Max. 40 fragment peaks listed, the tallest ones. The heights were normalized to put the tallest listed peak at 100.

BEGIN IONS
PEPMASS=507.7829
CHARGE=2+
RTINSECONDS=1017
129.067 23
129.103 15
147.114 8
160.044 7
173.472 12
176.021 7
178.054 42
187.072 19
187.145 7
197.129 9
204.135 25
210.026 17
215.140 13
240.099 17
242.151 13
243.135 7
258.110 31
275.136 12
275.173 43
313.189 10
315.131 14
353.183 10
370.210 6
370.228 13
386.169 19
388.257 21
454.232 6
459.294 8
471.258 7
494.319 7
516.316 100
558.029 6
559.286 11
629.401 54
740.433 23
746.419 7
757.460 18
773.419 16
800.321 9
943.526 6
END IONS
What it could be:
  AGEQIGAIAGK	0.99
Modifications: none
Elemental formula: C43H75N13O15
Matched intensity: 68%
Bond coverage: 10 of 10
Protein match: Similar to succinate-semialdehyde dehydrogenase [NADP+] (gabD, Q1Q6T5)
Position in protein: 210-220
Precursor neutral mass: 1013.551 Da
Order not shown by the fragments: none
Identified fragments: 147.114 is y1, 204.135 is y2, 275.173 is y3, 388.257 is y4, 459.294 is y5, 516.316 is y6, 629.401 is y7, 757.460 is y8, 943.526 is y10, 129.067 is b2, 258.110 is b3, 386.169 is b4, 129.103 is y1-H2O, 740.433 is y8-NH3, 240.099 is b3-H2O, 187.072 is int GE, 242.151 is int QI, 313.189 is int GAIA, 315.131 is int GEQ, 370.210 is int QIGA

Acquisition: Sample: Candidatus Kuenenia stuttgartensis. Conditions of this sample: run type: fraction series; strain: CSTR1; material: cell extract; extract: size exclusion fraction F18 (0.5 mL); fraction: F18. Proteins were subjected to digestion with trypsin. Instrument: Orbitrap Fusion (fragmentation by HCD).